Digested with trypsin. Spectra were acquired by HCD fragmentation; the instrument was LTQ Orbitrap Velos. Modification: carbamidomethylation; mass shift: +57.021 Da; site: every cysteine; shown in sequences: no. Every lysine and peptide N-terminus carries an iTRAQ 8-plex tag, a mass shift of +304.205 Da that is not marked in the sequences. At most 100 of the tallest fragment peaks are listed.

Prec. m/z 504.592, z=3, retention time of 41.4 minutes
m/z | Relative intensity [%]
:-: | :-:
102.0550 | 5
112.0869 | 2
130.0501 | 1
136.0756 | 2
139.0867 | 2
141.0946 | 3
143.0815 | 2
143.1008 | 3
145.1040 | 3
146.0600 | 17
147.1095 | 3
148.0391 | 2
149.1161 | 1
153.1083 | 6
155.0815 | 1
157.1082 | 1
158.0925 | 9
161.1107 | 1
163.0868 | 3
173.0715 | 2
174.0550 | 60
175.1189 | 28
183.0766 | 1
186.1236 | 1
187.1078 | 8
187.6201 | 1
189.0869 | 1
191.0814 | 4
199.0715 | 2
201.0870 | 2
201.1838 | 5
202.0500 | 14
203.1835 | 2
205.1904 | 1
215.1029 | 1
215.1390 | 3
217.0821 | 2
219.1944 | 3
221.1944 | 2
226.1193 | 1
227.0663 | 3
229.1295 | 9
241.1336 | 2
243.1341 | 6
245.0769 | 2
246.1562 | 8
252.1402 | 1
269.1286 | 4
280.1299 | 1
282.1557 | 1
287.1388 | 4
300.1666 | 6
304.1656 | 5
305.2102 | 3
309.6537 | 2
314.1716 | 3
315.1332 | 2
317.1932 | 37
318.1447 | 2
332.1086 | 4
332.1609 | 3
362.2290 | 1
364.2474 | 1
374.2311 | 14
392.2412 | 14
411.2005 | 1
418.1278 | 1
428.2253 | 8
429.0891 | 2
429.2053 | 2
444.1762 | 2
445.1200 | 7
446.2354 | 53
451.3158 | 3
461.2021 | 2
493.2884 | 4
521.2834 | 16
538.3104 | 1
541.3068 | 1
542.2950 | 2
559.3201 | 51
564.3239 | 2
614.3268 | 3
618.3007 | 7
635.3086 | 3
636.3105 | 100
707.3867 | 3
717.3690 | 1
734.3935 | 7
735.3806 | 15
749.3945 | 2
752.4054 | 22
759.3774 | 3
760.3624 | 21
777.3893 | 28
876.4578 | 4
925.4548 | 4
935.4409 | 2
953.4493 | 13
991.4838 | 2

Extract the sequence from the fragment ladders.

For precursor m/z 504.592 and charge 3+: neutral mass 1510.754 Da.

y fragments, read from the C-terminus, starting with one water and one proton (19.018):
y1 175.1189: +156.1011 = R
y2 246.1562: +71.0373 = A
y3 317.1932: +71.0370 = A
y4 446.2354: +129.0422 = E
y5 559.3201: +113.0847 = L/I
y? 777.3893: +218.0692 = possibly A + M(+15.99), or M + S (order not shown)
y? 876.4578: +99.0685 = V
y? 991.4838: +115.0260 = D
Last y ion to MH+: 520.28 = possibly D + T, or E + S, after taking off the terminal +304.21 (order not shown)

b ions in order from the N-terminus, measured from a proton (1.007):
b1 392.2412: +391.2339 = S with the terminal +304.21
b2 521.2834: +129.0422 = E
b3 636.3105: +115.0271 = D
b4 735.3806: +99.0701 = V
b? 953.4493: +218.0687 = possibly A + M(+15.99), or M + S (order not shown)

The steps fix SEDV<218.0687>LEAAR, where a mass stands for residues that they leave open. Read L as L or I.

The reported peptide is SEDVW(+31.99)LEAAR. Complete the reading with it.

218.0687: W(+31.99), 218.069 by calculation
The whole peptide comes to 1510.757 Da, against 1510.754 measured.

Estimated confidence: 0.90
Ions assigned: 636.3105 -> b3; 446.2354 -> y4; 559.3201 -> y5; 317.1932 -> y3; 175.1189 -> y1; 777.3893 -> y6; 760.3624 -> y6-NH3; 521.2834 -> b2; 735.3806 -> b4; 392.2412 -> b1; 953.4493 -> b5; 229.1295 -> y2-NH3; 158.0925 -> y1-NH3; 428.2253 -> y4-H2O; 246.1562 -> y2; 187.1078 -> internal DV-CO; 618.3007 -> b3-H2O; 300.1666 -> y3-NH3; 243.1341 -> internal LE; 102.0550 -> imm E; 304.1656 -> internal W(+31.99)L-CO; 876.4578 -> y7; 493.2884 -> a2; 925.4548 -> a5; 314.1716 -> internal LEA; 215.1390 -> internal LE-CO; 305.2102 -> cleaved tag; 707.3867 -> a4; 227.0663 -> internal ED-H2O; 332.1609 -> internal W(+31.99)L; 759.3774 -> y6-H2O; 429.2053 -> y4-NH3; 217.0821 -> internal ED-CO; 991.4838 -> y8; 461.2021 -> internal W(+31.99)LE; 245.0769 -> internal ED; 542.2950 -> y5-NH3; 318.1447 -> internal VW(+31.99); 201.0870 -> internal EA; 935.4409 -> b5-H2O; 112.0869 -> imm R-NH3; 143.0815 -> internal AA; 717.3690 -> b4-H2O; 215.1029 -> internal DV; 157.1082 -> y1-H2O; 364.2474 -> a1; 183.0766 -> internal EA-H2O; 541.3068 -> y5-H2O